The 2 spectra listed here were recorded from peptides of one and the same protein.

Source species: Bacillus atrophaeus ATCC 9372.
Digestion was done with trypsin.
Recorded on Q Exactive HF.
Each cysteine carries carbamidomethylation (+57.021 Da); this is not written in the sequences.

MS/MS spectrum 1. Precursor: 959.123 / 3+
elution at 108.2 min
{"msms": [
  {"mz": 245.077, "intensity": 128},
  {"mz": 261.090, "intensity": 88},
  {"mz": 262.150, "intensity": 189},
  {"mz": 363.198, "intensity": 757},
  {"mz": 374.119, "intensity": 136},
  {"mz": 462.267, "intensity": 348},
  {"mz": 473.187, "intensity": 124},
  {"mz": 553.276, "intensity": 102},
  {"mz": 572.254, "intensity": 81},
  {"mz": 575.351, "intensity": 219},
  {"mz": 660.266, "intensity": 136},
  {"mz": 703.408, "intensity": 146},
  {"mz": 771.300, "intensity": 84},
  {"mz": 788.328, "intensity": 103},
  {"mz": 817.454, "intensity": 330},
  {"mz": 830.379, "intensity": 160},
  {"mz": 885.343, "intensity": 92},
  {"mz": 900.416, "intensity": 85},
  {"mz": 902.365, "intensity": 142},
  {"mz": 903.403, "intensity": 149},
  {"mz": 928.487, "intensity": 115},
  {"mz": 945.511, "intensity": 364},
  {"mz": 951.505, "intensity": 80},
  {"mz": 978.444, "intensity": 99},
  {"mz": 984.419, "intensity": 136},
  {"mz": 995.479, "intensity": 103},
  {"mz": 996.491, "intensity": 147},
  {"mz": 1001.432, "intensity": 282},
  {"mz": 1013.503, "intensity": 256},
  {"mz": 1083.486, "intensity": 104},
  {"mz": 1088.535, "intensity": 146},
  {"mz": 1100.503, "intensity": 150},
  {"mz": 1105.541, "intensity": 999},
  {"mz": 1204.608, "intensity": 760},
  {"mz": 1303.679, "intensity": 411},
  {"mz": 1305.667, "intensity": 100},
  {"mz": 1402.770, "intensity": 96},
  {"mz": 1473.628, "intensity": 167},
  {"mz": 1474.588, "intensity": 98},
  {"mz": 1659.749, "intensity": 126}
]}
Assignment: VDMENAGANVVDEEVVVCQNQLVTSR - very strong
Ion assignments: 245.08 is internal-DE; 261.09 is internal-ME; 262.15 is y2; 363.20 is y3; 374.12 is internal-DEE; 462.27 is y4; 473.19 is internal-VDEE; 553.28 is y9++; 575.35 is y5; 660.27 is b6; 703.41 is y6; 771.30 is b8-NH3; 788.33 is b8; 817.45 is y7; 885.34 is b9-NH3; 902.37 is b9; 928.49 is y8-NH3; 945.51 is y8; 984.42 is b10-NH3; 1001.43 is b10; 1083.49 is b11-NH3; 1100.50 is b11; 1105.54 is y9; 1204.61 is y10; 1303.68 is y11; 1473.63 is b14

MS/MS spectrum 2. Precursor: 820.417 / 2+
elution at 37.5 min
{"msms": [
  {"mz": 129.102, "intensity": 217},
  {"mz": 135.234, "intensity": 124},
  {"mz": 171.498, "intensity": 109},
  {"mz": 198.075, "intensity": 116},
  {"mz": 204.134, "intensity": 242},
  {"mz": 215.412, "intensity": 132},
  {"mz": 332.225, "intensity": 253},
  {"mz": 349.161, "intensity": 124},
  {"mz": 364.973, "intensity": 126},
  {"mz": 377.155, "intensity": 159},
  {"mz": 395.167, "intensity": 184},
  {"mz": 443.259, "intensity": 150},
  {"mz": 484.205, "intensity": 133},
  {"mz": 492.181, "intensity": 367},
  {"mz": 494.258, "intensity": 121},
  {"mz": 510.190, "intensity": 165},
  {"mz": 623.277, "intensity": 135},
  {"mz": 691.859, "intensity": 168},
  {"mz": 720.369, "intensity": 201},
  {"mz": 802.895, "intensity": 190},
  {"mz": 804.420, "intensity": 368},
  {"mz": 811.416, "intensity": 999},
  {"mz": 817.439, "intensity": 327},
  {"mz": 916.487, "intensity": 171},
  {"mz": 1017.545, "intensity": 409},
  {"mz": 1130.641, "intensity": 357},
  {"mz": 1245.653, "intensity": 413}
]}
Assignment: EAGHDLTVIENEKGK - very strong
Ion assignments: 129.10 is y1-H2O; 204.13 is y2; 332.23 is y3; 377.16 is b4-H2O; 395.17 is b4; 443.26 is y4-H2O; 492.18 is b5-H2O; 510.19 is b5; 623.28 is b6; 691.86 is y12++; 720.37 is y13++; 811.42 is parent-H2O++; 817.44 is y7; 916.49 is y8; 1017.55 is y9; 1130.64 is y10; 1245.65 is y11

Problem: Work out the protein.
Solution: YfkM (BATR1942_01500, A0ABM5LTU7).

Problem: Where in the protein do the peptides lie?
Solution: EAGHDLTVIENEKGK (27-41), VDMENAGANVVDEEVVVCQNQLVTSR (129-154).

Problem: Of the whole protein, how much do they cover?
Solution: 41 of its 171 residues (24%).